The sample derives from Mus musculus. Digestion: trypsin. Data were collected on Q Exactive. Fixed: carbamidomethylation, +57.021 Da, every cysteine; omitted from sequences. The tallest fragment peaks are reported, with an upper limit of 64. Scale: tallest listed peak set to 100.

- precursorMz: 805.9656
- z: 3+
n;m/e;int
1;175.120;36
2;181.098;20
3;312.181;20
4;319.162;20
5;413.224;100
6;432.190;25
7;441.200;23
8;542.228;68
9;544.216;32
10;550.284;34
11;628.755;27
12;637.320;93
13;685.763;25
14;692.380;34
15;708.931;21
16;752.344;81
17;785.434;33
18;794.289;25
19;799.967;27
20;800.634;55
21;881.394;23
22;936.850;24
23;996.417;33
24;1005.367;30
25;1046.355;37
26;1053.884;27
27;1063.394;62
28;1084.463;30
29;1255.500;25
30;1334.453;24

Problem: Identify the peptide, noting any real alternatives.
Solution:
  YQDHEEEDDGDSDEDSHTHR, 99%

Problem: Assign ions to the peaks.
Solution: y3 = 413.22, y5 = 637.32, y6 = 752.34, y9^2 = 542.23, b8 = 1046.36, y1 = 175.12, y4 = 550.28, y8 = 996.42, b4 = 544.22, y17^2 = 1005.37, y18-18^2 = 1053.88, precursor-18^3 = 799.97, y7-18^2 = 432.19, y11 = 1255.50, y12^2 = 685.76, y16^2 = 936.85, y7 = 881.39, y7^2 = 441.20, y18^3 = 708.93, y2 = 312.18, y5^2 = 319.16